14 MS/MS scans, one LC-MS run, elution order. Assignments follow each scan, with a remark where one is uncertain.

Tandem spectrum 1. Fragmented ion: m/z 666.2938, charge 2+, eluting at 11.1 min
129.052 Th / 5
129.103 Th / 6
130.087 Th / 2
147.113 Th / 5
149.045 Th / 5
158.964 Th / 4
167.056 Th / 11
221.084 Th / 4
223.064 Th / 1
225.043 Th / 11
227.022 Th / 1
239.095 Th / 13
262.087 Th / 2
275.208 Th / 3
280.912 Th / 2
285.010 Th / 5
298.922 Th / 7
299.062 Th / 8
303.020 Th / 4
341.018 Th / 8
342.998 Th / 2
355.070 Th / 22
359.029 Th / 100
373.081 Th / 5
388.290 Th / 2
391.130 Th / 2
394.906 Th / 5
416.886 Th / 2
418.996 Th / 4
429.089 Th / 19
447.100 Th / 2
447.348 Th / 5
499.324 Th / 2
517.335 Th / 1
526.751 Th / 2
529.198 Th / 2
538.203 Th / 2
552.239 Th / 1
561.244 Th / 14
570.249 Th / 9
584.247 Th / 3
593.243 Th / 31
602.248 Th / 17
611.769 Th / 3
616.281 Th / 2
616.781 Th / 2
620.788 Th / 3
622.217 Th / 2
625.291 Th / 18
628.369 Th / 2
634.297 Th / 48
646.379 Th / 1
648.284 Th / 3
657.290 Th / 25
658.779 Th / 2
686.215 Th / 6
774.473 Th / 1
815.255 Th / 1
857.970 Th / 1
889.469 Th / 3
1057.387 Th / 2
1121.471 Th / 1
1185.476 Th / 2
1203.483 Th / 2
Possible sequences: {"M[Oxidation]NEEKEELKK with a calcium ion in place of two protons (+37.947 Da); the site is not settled": "probable, 90%"}
Protein: TNFAIP3-interacting protein 1 (TNIP1, Q15025)
Peak annotations:
129.103  y1-H2O
130.087  y1-NH3
147.113  y1
262.087  b2
275.208  y2
388.290  y3
391.130  b3
499.324  y4-H2O
517.335  y4
526.751  y8-H2O++
529.198  b8++
593.243  b9++
622.217  b5-CH4SO
628.369  y5-H2O
634.297  prec-CH4SO++
646.379  y5
657.290  prec-H2O++
686.215  b5
774.473  y6
815.255  b6
1057.387  b8
1185.476  b9

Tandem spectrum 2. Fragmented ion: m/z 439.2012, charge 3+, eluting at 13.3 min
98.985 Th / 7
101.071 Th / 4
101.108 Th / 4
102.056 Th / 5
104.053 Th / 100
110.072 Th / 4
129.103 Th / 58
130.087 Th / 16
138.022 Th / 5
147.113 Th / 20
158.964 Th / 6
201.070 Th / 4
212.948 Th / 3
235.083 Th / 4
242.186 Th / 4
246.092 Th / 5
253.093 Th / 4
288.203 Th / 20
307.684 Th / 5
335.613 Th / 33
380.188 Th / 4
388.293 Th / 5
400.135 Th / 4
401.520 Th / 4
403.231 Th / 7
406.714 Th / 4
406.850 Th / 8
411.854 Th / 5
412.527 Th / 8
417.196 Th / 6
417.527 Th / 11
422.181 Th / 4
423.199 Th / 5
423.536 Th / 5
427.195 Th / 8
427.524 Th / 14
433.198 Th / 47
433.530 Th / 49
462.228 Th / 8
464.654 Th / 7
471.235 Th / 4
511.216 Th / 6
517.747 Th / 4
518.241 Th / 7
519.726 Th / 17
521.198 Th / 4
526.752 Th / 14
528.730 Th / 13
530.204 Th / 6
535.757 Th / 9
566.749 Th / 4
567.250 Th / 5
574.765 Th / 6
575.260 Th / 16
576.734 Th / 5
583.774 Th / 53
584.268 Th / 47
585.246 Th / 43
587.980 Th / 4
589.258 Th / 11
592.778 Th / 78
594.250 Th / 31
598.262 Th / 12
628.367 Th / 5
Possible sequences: {"MNEEKEELKK with a calcium ion in place of two protons (+37.947 Da); the site is not settled": "probable, 90%"}
Protein: TNFAIP3-interacting protein 1 (TNIP1, Q15025)
Peak annotations:
101.108  imm K
102.056  imm E
104.053  imm M
129.103  y1-H2O
130.087  y1-NH3
147.113  y1
242.186  LK internal
246.092  b2
335.613  b5++
388.293  y3
400.135  b6++
433.198  prec-H2O+++
433.530  prec-NH3+++
462.228  y7-H2O++
464.654  b7++
471.235  y7++
521.198  b8++
526.752  y8-H2O++
535.757  y8++
576.734  b9-NH3++
583.774  y9-H2O++
584.268  y9-NH3++
585.246  b9++
592.778  y9++
628.367  y5-H2O

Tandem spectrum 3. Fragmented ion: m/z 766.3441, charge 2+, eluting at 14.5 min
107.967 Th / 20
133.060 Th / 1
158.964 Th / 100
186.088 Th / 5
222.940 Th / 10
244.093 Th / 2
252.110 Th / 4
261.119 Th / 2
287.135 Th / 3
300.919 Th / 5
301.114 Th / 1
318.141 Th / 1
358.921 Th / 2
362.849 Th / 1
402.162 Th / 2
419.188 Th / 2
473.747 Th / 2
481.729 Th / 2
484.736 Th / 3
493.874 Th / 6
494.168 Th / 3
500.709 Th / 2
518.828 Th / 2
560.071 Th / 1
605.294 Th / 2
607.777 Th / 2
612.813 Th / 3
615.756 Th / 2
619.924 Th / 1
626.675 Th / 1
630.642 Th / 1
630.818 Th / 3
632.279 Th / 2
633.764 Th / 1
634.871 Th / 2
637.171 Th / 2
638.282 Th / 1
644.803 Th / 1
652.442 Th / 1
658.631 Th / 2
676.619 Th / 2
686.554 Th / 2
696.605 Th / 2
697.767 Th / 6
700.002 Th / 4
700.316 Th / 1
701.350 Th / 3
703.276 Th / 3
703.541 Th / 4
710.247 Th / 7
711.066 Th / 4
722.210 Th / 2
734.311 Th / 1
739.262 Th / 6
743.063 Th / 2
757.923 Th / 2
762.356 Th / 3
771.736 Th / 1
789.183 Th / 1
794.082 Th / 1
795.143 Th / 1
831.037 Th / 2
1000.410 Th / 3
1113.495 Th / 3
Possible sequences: {"NHKEEM[Oxidation]SQLTGQN": "probable, 90%"}
Error: +0.2 ppm
Protein: Keratin, type I cytoskeletal 9 (KRT9, P35527)
Termini: one end was not made by the enzyme
Peak annotations:
133.060  y1
244.093  y2-NH3
252.110  b2
261.119  y2
301.114  y3-NH3
318.141  y3
402.162  y4-NH3
419.188  y4
500.709  b8++
607.777  b10++
632.279  y11-NH3++
638.282  b5
700.316  b12++
1000.410  b8
1113.495  b9

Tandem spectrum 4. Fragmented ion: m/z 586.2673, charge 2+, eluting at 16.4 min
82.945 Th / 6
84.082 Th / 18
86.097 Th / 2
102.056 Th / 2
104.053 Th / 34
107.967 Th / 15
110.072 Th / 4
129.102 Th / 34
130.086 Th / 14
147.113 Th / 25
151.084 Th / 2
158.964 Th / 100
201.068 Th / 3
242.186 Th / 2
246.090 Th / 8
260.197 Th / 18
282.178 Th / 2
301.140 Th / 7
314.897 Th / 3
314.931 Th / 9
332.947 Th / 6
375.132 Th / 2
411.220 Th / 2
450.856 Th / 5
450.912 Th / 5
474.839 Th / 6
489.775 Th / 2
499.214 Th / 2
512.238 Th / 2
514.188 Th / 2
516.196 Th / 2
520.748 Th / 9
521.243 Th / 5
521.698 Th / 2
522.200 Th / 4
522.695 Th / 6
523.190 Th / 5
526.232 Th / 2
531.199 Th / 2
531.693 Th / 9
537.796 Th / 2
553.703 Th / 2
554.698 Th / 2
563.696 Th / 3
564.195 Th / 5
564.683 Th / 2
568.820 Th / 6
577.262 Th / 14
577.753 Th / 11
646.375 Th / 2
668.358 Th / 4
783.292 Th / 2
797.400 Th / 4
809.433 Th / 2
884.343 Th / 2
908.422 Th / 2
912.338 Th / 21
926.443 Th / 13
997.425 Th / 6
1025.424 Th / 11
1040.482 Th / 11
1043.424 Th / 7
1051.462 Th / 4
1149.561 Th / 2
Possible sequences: {"MNEEKEELK, carrying a sodium ion in place of a proton (+21.982 Da) at an undetermined site": "probable, 90%"}
Protein: TNFAIP3-interacting protein 1 (TNIP1, Q15025)
Peak annotations:
84.082  imm K-NH3
86.097  imm L/I
102.056  imm E
104.053  imm M
129.102  y1-H2O
130.086  y1-NH3
147.113  y1
242.186  y2-H2O
246.090  b2
260.197  y2
375.132  b3
411.220  y3
512.238  y8-NH3++
520.748  y8++
577.262  prec-H2O++
577.753  prec-NH3++
668.358  y5
797.400  y6
884.343  a7
908.422  y7-H2O
912.338  b7
926.443  y7
997.425  a8
1025.424  b8
1040.482  y8

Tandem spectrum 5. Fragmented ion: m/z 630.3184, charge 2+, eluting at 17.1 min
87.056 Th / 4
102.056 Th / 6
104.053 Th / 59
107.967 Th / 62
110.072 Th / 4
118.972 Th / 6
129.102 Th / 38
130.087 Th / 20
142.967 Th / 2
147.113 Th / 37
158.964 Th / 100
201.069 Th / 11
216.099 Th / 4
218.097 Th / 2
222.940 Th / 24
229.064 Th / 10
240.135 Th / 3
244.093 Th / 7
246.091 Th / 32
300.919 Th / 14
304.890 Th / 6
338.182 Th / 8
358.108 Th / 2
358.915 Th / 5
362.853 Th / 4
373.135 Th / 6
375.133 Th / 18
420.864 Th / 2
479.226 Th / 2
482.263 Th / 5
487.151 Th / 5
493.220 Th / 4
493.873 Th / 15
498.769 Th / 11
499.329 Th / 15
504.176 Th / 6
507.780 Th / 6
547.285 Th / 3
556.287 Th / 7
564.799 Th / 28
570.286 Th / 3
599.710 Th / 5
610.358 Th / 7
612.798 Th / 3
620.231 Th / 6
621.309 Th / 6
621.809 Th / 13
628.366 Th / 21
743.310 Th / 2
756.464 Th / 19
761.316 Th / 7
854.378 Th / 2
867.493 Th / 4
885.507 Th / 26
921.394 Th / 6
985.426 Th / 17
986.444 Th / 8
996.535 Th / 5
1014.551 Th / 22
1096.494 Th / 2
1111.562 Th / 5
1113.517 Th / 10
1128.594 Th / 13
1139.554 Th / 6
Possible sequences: {"MNEEKEE[Dehydrated]LKK": "probable, 85%"}
Error: -0.4 ppm
Protein: TNFAIP3-interacting protein 1 (TNIP1, Q15025)
Peak annotations:
87.056  imm N
102.056  imm E
104.053  imm M
129.102  y1-H2O
130.087  y1-NH3
147.113  y1
216.099  NE-CO internal
218.097  a2
229.064  b2-NH3
244.093  NE internal
246.091  b2
358.108  b3-NH3
373.135  NEE internal
375.133  b3
482.263  KEE[Dehydrated]L internal
487.151  b4-NH3
493.220  b8++
498.769  y8-H2O++
499.329  y4
504.176  b4
507.780  y8++
556.287  y9-NH3++
564.799  y9++
610.358  y5-H2O
621.309  prec-H2O++
621.809  prec-NH3++
628.366  y5
743.310  b6-H2O
756.464  y6
761.316  b6
867.493  y7-H2O
885.507  y7
985.426  b8
996.535  y8-H2O
1014.551  y8
1096.494  b9-NH3
1111.562  y9-NH3
1113.517  b9
1128.594  y9

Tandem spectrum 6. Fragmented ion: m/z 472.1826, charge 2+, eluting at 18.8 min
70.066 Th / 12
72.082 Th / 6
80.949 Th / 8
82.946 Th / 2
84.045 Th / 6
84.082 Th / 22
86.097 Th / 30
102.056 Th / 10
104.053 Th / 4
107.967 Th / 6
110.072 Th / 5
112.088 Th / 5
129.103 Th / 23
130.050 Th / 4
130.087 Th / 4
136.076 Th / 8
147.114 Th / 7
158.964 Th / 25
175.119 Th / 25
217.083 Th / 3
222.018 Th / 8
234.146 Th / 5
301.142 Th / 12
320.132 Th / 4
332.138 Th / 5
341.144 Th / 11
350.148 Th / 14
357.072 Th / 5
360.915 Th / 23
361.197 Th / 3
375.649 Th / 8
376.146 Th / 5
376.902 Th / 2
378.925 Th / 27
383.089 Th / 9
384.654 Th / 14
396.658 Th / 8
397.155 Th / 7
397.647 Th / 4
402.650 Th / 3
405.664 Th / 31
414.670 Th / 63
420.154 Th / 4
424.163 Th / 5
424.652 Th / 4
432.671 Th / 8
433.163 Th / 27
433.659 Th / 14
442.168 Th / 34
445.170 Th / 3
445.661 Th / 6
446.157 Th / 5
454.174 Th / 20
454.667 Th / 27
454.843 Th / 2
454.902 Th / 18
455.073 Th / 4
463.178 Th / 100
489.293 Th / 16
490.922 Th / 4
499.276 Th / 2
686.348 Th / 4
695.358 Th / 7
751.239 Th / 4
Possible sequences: {"DEGDKWR with a calcium ion in place of two protons (+37.947 Da); the site is not settled": "probable, 90%"}
Protein: Glutathione S-transferase class-mu 26 kDa isozyme (P08515)
Peak annotations:
84.045  imm E-H2O
84.082  imm K-NH3
102.056  imm E
112.088  imm R-NH3
175.119  y1
217.083  a2
341.144  y5-H2O++
350.148  y5++
361.197  y2
405.664  y6-H2O++
414.670  y6++
455.073  b4
463.178  prec-H2O++
489.293  y3
751.239  b6-H2O

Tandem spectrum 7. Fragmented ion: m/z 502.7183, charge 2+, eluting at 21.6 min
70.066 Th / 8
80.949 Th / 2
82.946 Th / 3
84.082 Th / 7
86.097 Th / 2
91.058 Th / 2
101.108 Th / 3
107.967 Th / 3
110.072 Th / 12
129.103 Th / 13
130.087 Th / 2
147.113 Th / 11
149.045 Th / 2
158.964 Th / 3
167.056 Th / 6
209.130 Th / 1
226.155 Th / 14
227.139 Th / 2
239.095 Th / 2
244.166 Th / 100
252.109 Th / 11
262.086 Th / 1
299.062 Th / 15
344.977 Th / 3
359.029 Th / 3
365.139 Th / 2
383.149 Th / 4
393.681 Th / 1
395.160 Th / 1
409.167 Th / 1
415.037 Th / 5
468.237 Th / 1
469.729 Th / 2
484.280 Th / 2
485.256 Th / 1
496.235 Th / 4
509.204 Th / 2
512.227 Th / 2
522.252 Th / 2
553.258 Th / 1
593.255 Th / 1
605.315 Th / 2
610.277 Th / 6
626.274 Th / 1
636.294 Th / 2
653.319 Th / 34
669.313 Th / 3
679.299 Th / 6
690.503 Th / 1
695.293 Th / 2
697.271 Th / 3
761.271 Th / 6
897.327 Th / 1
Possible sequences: {"HNMLGGC[+47.9847]PK": "uncertain, 40%"}
Peak annotations:
70.066  imm P
84.082  imm K-NH3
86.097  imm L/I
101.108  imm K
110.072  imm H
129.103  y1-H2O
130.087  y1-NH3
147.113  y1
226.155  y2-H2O
227.139  y2-NH3
244.166  y2
252.109  b2
365.139  b3-H2O
383.149  b3
395.160  y3
468.237  a4
496.235  b4
509.204  y5
553.258  b5
593.255  b6-NH3
610.277  b6
761.271  b7

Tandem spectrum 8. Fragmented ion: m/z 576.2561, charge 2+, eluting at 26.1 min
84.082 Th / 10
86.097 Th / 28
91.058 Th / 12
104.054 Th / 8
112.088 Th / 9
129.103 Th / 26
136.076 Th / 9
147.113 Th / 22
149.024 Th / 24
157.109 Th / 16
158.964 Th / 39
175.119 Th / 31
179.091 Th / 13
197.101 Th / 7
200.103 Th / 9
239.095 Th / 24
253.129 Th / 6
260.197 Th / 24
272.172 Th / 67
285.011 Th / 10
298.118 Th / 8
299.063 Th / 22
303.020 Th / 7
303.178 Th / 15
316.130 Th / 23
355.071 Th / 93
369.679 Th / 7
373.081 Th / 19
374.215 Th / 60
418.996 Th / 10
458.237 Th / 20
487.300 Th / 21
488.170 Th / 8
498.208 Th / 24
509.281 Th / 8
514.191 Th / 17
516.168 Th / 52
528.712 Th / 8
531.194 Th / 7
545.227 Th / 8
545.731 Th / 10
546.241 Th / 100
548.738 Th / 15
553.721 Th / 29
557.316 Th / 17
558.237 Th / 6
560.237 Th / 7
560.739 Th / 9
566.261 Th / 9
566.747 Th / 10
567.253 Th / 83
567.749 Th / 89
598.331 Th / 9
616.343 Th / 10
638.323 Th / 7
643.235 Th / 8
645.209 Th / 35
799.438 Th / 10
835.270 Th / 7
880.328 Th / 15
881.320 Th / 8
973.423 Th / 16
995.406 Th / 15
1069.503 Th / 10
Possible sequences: unidentified

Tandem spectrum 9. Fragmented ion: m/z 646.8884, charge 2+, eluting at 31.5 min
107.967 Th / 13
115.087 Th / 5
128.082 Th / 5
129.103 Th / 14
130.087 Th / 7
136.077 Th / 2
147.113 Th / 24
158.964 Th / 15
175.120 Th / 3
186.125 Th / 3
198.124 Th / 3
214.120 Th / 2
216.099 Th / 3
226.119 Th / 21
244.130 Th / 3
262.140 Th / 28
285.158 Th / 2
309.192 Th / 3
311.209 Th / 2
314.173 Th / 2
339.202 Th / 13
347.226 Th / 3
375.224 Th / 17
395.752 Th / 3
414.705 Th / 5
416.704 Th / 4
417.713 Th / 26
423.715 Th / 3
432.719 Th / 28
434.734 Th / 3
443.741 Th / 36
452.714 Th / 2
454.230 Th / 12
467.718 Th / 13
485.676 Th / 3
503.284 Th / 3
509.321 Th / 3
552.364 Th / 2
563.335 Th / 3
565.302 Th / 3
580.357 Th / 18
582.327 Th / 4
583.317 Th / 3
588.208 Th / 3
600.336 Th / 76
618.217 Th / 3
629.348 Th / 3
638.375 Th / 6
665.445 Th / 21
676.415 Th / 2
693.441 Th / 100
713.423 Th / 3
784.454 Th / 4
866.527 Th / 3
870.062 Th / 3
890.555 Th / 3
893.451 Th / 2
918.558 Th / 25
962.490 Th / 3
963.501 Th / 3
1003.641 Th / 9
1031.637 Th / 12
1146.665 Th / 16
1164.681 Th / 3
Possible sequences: {"KRIE[Dehydrated]AIPQIDK": "probable, 85%"}
Error: +0.8 ppm
Protein: Glutathione S-transferase class-mu 26 kDa isozyme (P08515)
Peak annotations:
129.103  y1-H2O
130.087  y1-NH3
147.113  y1
198.124  PQ-CO internal
226.119  PQ internal
244.130  y2-H2O
262.140  y2
339.202  IPQ internal
347.226  b6++
375.224  y3
395.752  b7++
454.230  PQID internal
503.284  y4
509.321  b4
552.364  a5
563.335  b5-NH3
580.357  b5
582.327  y5-H2O
600.336  y5
638.375  prec-NH3++
665.445  a6
676.415  b6-NH3
693.441  b6
713.423  y6
784.454  y7
890.555  a8
918.558  b8
1003.641  a9
1031.637  b9
1146.665  b10
1164.681  y10

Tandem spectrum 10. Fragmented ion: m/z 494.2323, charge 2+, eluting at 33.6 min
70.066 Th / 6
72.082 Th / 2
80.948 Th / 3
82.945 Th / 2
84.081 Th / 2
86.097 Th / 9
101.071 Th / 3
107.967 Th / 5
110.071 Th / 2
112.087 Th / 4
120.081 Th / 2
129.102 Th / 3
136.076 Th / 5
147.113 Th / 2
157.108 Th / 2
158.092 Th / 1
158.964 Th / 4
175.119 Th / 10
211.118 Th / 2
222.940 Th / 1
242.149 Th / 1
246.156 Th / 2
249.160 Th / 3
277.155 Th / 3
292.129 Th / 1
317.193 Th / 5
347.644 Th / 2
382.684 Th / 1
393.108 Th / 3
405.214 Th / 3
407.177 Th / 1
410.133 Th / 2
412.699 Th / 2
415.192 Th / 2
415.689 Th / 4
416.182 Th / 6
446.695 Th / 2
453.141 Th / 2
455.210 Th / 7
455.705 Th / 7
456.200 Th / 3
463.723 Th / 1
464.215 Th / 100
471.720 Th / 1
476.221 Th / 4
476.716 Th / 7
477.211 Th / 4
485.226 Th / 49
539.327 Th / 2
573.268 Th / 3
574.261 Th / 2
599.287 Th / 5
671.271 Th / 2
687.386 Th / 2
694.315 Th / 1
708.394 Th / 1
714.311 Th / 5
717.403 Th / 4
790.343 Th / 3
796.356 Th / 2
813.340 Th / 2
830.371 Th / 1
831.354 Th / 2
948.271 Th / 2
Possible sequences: {"YLQLDAAR and a calcium ion in place of two protons (+37.947 Da), position not fixed by the fragments": "favoured, 70%"}
Peak annotations:
86.097  imm L/I
101.071  imm Q
112.087  imm R-NH3
136.076  imm Y
157.108  y1-H2O
158.092  y1-NH3
175.119  y1
246.156  y2
249.160  a2
277.155  b2
292.129  y5++
317.193  y3
347.644  y6-NH3++
405.214  b3
412.699  y7++
453.141  y4-NH3
485.226  prec-H2O++
671.271  b5
813.340  b7

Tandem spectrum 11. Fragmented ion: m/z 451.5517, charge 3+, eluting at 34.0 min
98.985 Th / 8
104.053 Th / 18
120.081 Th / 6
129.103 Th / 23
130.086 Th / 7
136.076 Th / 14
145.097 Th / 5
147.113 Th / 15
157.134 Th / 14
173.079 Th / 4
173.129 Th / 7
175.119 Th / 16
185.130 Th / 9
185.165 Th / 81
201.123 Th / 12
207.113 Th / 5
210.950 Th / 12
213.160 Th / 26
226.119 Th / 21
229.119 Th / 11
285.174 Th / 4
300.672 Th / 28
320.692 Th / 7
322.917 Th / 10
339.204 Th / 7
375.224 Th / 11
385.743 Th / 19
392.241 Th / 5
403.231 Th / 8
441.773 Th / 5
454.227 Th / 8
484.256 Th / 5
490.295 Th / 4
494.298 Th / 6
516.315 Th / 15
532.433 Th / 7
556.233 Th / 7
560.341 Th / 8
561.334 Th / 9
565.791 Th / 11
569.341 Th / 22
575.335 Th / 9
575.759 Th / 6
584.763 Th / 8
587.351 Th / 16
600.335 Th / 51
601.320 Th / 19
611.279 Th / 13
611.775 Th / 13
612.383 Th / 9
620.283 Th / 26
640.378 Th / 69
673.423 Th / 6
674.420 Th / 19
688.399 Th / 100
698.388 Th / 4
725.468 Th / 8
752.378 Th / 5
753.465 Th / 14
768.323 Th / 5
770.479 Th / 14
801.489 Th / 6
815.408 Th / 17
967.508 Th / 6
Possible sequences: unidentified

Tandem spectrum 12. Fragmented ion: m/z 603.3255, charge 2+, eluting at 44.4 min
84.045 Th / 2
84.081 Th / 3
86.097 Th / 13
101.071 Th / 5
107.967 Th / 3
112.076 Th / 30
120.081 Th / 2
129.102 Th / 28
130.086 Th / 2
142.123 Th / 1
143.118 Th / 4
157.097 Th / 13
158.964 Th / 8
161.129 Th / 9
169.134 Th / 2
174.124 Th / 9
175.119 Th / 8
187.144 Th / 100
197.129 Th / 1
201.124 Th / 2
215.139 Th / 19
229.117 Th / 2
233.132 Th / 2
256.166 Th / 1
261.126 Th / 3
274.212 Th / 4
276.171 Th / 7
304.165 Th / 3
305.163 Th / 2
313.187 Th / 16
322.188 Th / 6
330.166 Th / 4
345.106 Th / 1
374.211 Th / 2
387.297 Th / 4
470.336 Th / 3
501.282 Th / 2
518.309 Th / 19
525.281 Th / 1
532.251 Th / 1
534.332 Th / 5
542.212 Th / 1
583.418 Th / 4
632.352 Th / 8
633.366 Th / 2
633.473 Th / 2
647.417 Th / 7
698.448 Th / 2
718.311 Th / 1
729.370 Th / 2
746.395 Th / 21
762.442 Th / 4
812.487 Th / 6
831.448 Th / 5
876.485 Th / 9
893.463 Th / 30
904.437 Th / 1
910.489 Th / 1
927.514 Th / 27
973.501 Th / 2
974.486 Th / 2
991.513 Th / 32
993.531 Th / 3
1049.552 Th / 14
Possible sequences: {"GVK[Formyl]FNNPVFR": "probable, 90%"}
Error: +1.0 ppm
Protein: E3 ubiquitin-protein ligase RNF31 (RNF31, Q96EP0)
Peak annotations:
120.081  imm F
129.102  a2
157.097  b2
175.119  y1
305.163  y2-NH3
313.187  b3
322.188  y2
501.282  y4-NH3
518.309  y4
525.281  y8++
532.251  K[Formyl]FNN internal
632.352  y5
729.370  y6-NH3
746.395  y6
893.463  y7
1049.552  y8

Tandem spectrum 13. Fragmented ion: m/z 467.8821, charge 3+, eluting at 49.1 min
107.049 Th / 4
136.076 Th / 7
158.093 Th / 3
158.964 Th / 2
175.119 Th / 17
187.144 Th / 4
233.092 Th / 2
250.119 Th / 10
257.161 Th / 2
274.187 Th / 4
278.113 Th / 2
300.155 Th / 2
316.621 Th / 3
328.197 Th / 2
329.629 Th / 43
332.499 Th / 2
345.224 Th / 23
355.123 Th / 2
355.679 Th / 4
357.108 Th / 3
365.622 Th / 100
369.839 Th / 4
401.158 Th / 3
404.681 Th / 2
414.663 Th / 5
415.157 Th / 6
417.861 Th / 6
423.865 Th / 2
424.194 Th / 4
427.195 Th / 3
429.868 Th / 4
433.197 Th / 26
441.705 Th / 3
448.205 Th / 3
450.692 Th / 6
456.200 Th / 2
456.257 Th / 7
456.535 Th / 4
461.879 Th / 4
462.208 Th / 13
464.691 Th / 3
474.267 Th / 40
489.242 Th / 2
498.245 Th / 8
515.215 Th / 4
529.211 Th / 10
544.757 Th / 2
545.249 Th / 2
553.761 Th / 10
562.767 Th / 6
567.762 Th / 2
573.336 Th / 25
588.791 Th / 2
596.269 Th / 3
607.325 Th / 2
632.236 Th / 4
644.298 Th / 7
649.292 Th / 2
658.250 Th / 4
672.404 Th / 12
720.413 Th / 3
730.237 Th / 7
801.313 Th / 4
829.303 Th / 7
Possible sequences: {"NYELGDVVEAVR and a calcium ion in place of two protons (+37.947 Da), position not fixed by the fragments": "probable, 90%"}
Protein: E3 ubiquitin-protein ligase RNF31 (RNF31, Q96EP0)
Peak annotations:
136.076  imm Y
158.093  y1-NH3
175.119  y1
250.119  a2
257.161  y2-NH3
274.187  y2
278.113  b2
300.155  ELG internal
328.197  y3-NH3
332.499  y9+++
345.224  y3
404.681  y7-NH3++
429.868  y11+++
441.705  y8++
456.257  y4-H2O
461.879  prec-H2O+++
462.208  prec-NH3+++
474.267  y4
489.242  y9-H2O++
498.245  y9++
553.761  y10-H2O++
562.767  y10++
573.336  y5
644.298  y11++
672.404  y6
730.237  b6
801.313  a7
829.303  b7

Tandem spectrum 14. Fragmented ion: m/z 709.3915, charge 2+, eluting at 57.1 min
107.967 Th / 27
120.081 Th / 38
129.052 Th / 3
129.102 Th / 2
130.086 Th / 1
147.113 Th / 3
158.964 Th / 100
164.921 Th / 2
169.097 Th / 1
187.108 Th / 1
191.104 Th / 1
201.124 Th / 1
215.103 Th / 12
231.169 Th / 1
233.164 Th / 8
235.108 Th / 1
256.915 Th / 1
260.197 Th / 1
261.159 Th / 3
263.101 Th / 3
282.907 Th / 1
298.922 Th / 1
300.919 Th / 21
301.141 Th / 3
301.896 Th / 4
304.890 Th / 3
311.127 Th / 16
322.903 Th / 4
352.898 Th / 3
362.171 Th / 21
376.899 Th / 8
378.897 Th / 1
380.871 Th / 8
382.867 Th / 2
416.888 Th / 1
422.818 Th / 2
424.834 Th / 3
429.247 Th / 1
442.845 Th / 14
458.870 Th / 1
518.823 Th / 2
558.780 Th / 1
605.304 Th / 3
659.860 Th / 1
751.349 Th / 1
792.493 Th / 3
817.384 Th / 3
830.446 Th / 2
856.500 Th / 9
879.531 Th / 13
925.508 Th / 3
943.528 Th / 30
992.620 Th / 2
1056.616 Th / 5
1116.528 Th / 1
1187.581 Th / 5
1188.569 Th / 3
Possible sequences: {"VDFLSKLPE[Dehydrated]M[Oxidation]LK": "favoured, 70%", "VDFLS[Dehydrated]KLPEM[Oxidation]LK": "outside chance, 5%"}
Peak annotations for the leading candidate:
120.081  imm F
129.102  y1-H2O
130.086  y1-NH3
147.113  y1
187.108  a2
215.103  b2
260.197  y2
362.171  b3
659.860  y11++
792.493  y7-CH4SO
856.500  y7
879.531  y8-CH4SO
925.508  y8-H2O
943.528  y8
992.620  y9-CH4SO
1056.616  y9

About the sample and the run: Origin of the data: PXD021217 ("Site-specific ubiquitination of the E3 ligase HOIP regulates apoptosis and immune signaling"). The sample comes from Homo sapiens. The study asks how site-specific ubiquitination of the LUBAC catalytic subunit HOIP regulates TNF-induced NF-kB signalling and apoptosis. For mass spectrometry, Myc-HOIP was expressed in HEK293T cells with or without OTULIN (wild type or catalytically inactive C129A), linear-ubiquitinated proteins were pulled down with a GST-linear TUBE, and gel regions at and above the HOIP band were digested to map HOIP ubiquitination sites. Sample details: strain: HEK293T; material: cells; extract: GST-linear TUBE pulldown, in-gel tryptic digest. Proteins were cut into peptides with trypsin. Data were collected with HCD fragmentation on Q Exactive.